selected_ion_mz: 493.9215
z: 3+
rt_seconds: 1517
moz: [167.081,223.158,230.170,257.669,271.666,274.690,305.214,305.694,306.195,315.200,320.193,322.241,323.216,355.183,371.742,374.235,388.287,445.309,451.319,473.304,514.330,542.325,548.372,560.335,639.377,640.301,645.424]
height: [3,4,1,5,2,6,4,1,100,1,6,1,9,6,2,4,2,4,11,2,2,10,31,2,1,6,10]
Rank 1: [TMTpro]-S[Phospho]VS[Phospho]PPPK[TMTpro] (99%)
Calculated monoisotopic mass: 1478.7432 Da; Mass error: -0.4 ppm; Matched intensity: 34%; Cleavages seen: 4 of 6; Organism: Homo sapiens; Order not fixed by the main ion series: S1-S3
Peak identities: 548.372: y2 | 451.319: y1 | 645.424: y3 | 323.216: y3 2+ | 274.690: y2 2+ | 640.301: b3-H3PO4 | 305.214: cleaved tag | 473.304: b2-H3PO4 | 371.742: y4 2+

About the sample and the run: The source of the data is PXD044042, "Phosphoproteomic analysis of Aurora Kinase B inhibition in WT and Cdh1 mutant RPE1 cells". The sample derives from Homo sapiens. Urea lysis, reduction/alkylation, LysC/trypsin digestion, TMT16 labelling, pooling, Fe-NTA phosphopeptide enrichment, StageTip desalting; hrMS2 on Orbitrap Eclipse (flow-through fractionated by basic reverse phase for RTS-SPS-MS3). Conditions of this sample: strain: RPE1; material: cells; tmt mix: wild type and Cdh1 mutant, barasertib and untreated. Protein digestion was performed with trypsin. Fragmentation: HCD; instrument: Orbitrap Eclipse.